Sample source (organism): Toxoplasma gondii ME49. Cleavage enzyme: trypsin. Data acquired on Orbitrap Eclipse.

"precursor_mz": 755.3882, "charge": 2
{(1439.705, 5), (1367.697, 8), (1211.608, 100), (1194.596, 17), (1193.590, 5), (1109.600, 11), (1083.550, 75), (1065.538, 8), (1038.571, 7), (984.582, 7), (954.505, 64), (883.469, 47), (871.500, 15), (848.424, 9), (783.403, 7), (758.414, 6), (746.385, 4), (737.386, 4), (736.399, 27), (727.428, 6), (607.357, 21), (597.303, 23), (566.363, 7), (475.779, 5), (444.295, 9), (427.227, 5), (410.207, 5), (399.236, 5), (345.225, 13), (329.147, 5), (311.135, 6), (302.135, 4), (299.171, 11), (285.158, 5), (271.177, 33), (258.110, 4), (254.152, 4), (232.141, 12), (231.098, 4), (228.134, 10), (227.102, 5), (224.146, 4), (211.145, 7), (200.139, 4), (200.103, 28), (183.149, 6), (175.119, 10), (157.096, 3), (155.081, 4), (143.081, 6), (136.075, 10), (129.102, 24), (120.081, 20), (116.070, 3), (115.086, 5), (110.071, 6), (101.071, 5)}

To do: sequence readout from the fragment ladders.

A precursor at m/z 755.3882 with charge 2+ means a neutral mass of 1508.762 Da.

y-ion series, C-terminus onward, starting at 19.018 (water plus a proton):
y1 175.119: +156.101 = R
y2 232.141: +57.022 = G
y3 345.225: +113.084 = L/I
y4 444.295: +99.070 = V
y5 607.357: +163.062 = Y
y6 736.399: +129.042 = E
y7 883.469: +147.070 = F
y8 954.505: +71.036 = A
y9 1083.550: +129.045 = E
y10 1211.608: +128.058 = Q
y(n) 1367.697: +156.089 = a gap that may be R, or G + V (this step gives no order)
Intact peptide (MH+) less the final y ion: 142.07 = perhaps A + A

Reading from the N-terminal end, the b series starts at a proton (1.007):
b2 143.081: +142.074 = perhaps A + A
b3 200.103: +57.022 = G
b4 299.171: +99.068 = V
b5 427.227: +128.056 = Q

Partial sequence: [142.074]GVQEAFEYVLGR. Each L may be isoleucine.

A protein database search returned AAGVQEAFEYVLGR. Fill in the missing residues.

AA accounts for the 142.074 gap (calc. 142.074).
Peptide mass: 1508.762 Da (calculated).

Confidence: high
Peak annotations: imm Q (101.071); a2 (115.086); imm F (120.081); internal GV-CO (129.102); imm Y (136.075); b2 (143.081); internal GV (157.096); y1 (175.119); b3 (200.103); internal VQ-CO (200.139); internal VQ (228.134); y2 (232.141); internal QE (258.110); a4 (271.177); internal GVQ (285.158); b4 (299.171); internal QEA-H2O (311.135); internal QEA (329.147); y3 (345.225); a5 (399.236); b5-NH3 (410.207); b5 (427.227); y4 (444.295); y10-H2O 2+ (597.303); y5 (607.357); y6 (736.399); precursor-H2O 2+ (746.385); y7 (883.469); y8 (954.505); y9-H2O (1065.538); y9 (1083.550); y10-H2O (1193.590); y10 (1211.608); y12 (1367.697)